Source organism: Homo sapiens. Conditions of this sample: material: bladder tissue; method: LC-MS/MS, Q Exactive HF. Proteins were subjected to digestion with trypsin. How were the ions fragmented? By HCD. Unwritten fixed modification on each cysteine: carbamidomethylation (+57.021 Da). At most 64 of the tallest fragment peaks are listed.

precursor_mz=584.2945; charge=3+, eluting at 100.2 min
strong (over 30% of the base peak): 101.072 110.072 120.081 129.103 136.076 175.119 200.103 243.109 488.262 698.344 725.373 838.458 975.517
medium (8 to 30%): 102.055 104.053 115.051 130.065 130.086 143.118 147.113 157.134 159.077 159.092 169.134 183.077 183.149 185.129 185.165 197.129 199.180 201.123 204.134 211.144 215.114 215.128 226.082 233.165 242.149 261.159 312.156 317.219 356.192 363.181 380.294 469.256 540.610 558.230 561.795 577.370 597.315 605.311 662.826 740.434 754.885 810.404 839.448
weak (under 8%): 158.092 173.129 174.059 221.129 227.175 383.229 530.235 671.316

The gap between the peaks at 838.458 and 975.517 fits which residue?
The residue matching the gap of 137.059 is histidine (H), residue mass 137.059.

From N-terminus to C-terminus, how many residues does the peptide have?
The peptide has 14 residues.

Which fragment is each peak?
y1 175.12 | y3 469.26 | y4 597.32 | y5 725.37 | y6 838.46 | y7 975.52 | y7 2+ 488.26 | y8 2+ 561.80 | y9 2+ 605.31 | y10 2+ 662.83 | y11 2+ 698.34 | y12 2+ 754.89 | b1 115.05 | b2 243.11 | b3 356.19 | y1-NH3 158.09 | y13-NH3 2+ 810.40 | b2-NH3 226.08 | a2 215.11 | int LA-CO 157.13 | int LA 185.13 | int QL 242.15 | immonium Q 101.07 | immonium H 110.07 | immonium F 120.08

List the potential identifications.
[Carbamyl]-AQLADSFHLQQFFR
Match confidence: near certain

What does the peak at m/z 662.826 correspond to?
It is y10 2+ at m/z 662.826: the last 10 residues (DSFHLQQFFR), charge 2+.

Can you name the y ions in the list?
y1, y3, y4, y5, y6, y7, y8, y9, y10, y11 and y12.

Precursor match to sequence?
Since the calculated m/z is 584.2935, the error works out to +1.7 ppm.